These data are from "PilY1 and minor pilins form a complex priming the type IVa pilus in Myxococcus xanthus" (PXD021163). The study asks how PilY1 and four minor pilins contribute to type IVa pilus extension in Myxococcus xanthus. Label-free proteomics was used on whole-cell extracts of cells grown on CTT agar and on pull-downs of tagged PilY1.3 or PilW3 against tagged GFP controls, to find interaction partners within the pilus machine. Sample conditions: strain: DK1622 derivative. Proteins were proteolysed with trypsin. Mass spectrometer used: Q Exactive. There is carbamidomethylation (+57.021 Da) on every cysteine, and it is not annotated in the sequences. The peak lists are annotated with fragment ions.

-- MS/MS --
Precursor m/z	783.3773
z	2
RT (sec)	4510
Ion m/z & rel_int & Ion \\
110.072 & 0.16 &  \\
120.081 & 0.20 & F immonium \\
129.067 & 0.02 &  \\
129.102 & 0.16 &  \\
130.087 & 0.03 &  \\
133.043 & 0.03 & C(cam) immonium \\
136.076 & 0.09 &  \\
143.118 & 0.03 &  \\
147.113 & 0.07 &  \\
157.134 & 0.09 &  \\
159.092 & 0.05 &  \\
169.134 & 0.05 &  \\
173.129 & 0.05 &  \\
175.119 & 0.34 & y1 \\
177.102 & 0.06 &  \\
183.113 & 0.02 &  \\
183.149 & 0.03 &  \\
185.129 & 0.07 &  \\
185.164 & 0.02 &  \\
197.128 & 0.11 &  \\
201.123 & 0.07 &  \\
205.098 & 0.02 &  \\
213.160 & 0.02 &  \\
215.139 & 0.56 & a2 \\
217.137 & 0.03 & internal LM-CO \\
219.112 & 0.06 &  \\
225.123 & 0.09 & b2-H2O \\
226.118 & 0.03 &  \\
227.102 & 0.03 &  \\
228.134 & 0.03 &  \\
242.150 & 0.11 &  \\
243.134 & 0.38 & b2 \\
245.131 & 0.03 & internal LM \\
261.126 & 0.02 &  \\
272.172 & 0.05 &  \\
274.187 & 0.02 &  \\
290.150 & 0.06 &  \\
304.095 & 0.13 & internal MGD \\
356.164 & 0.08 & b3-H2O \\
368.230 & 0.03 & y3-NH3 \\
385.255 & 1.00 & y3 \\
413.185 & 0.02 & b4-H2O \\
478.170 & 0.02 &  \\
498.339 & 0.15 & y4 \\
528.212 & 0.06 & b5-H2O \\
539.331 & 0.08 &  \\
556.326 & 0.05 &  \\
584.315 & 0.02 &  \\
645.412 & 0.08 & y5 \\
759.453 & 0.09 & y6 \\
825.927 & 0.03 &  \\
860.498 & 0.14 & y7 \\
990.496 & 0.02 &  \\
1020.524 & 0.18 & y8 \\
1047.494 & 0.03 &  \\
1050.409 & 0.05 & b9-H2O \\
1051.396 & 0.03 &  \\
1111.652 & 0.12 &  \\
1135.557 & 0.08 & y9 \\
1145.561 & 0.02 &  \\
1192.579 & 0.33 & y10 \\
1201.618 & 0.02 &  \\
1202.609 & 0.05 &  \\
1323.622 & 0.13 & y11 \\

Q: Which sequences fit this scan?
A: ELMGDCTNFIPLR
Conf.: 0.99
Alternative assignments: nothing close

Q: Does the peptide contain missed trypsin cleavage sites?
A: No, none.

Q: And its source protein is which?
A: Non-ribosomal peptide synthetase/polyketide synthase (MXAN_3779, Q1D5W2), residues 981 to 993.

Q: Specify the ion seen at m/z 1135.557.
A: m/z 1135.557, ion y9, the last 9 residues (DCTNFIPLR), charge 1+.